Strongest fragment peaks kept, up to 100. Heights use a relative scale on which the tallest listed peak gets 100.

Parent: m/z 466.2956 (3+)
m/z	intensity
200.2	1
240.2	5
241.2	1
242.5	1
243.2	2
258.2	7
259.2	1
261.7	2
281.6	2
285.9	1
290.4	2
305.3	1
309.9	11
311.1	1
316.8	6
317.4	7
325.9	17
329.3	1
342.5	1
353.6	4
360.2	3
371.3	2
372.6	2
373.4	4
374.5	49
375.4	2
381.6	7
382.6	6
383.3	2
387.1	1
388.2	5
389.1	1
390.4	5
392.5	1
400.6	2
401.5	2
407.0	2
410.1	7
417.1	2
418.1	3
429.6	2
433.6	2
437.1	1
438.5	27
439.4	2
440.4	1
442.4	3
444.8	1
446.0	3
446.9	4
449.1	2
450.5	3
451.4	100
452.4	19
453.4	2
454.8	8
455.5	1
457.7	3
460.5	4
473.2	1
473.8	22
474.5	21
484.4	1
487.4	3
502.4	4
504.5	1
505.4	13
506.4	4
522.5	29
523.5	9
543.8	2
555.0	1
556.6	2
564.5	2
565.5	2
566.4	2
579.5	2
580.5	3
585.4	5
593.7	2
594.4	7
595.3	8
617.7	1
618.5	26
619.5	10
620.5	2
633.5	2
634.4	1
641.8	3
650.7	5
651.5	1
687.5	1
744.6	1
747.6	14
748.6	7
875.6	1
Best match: (+304.21)-SILEQAK(+304.21) (near certain)
Explained intensity: 64%
Precursor neutral mass: 1395.865 Da
Annotation: 451.4 [y1 +K(+304.21)], 522.5 [y2 +A], 650.7 [y3 +Q], 325.9 [y3^2], 390.4 [y4^2 +E], 446.9 [y5^2 +L], 505.4 [b2 +(+304.21)-SI], 618.5 [b3 +L], 309.9 [b3^2], 747.6 [b4 +E], 374.5 [b4^2], 438.5 [b5^2 +Q], 473.8 [b6^2 +A], 633.5 [y3-NH3], 487.4 [b2-H2O], 452.4 [y1 iso1], 506.4 [b2 iso1], 523.5 [y2 iso1], 619.5 [b3 iso1], 634.4 [y3-NH3 iso1], 651.5 [y3 iso1], 748.6 [b4 iso1]

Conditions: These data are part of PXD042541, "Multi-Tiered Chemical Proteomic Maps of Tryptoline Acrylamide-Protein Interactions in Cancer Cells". Organism of origin: Homo sapiens. Recorded for this sample: strain: Ramos; material: cells. The digesting enzyme was trypsin. The method of fragmentation was CID. The fragment scans are low resolution (about ±0.5 m/z).